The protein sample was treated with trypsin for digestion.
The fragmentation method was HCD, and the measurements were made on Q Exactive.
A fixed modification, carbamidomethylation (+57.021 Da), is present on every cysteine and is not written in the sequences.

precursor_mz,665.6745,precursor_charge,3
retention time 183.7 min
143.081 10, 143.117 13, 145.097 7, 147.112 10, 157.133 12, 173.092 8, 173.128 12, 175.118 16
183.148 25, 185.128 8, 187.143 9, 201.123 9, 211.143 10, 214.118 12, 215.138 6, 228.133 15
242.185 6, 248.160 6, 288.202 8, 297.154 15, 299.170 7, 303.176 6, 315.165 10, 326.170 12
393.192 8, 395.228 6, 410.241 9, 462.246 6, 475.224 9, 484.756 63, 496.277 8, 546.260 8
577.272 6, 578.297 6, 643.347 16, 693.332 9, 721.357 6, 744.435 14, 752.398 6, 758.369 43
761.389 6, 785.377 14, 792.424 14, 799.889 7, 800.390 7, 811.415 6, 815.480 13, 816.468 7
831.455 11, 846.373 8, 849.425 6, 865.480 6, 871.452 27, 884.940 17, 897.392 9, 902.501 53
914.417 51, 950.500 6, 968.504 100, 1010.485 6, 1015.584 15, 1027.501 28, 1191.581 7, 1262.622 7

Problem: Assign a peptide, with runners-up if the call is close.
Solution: LKAENNDELPLDFTFTK
Estimated probability: 99%

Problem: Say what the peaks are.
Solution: {"147.112": "y1", "183.148": "internal-LP-CO", "211.143": "internal-LP", "242.185": "b2", "248.160": "y2", "326.170": "internal-PLD", "393.192": "b7++", "395.228": "y3", "484.756": "y8++", "496.277": "y4", "643.347": "y5", "721.357": "internal-PLDFTF", "758.369": "y6", "785.377": "b7", "871.452": "y7", "897.392": "b8-NH3", "914.417": "b8", "950.500": "y8-H2O", "968.504": "y8", "1027.501": "b9"}

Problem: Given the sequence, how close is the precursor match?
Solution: The theoretical m/z is 665.6738, which gives an error of +1.0 ppm.